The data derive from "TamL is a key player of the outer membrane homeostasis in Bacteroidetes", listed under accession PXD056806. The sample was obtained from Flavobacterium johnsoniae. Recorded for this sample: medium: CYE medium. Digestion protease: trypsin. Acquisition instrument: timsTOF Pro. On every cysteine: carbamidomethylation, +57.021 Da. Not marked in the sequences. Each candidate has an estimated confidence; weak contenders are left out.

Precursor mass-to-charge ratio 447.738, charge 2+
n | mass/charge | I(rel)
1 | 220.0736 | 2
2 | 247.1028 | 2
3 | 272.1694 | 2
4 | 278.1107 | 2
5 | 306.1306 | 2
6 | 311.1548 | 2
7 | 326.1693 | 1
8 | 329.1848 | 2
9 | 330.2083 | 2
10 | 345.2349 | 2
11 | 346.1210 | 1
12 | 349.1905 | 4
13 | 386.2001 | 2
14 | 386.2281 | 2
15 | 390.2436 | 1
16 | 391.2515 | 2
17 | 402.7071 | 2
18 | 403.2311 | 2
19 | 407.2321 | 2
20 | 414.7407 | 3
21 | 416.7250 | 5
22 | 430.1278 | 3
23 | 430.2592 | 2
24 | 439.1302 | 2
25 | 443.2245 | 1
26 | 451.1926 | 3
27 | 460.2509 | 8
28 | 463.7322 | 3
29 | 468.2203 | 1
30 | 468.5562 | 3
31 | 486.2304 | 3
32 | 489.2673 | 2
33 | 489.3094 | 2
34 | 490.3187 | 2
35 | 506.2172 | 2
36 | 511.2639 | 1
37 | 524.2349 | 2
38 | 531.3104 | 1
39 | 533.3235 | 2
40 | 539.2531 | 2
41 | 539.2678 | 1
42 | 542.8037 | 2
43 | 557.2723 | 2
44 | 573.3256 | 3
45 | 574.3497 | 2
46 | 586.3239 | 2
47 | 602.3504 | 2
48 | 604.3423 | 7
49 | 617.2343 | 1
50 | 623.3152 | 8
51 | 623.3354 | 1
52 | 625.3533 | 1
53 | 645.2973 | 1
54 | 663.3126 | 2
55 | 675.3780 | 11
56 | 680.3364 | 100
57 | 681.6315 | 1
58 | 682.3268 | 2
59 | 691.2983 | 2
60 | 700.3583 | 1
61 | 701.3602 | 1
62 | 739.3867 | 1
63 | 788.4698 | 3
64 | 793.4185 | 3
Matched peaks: 403.2311 (y3), 460.2509 (y4), 623.3152 (y5), 680.3364 (y6), 793.4185 (y7), 386.2001 (y3-NH3), 443.2245 (y4-NH3), 663.3126 (y6-NH3)
Top candidate: TIGYGVER
Estimated probability: 99%
Modifications: none
Elemental formula: C39H63N11O13
Theoretical neutral mass: 893.4607 Da
Explained intensity: 50%
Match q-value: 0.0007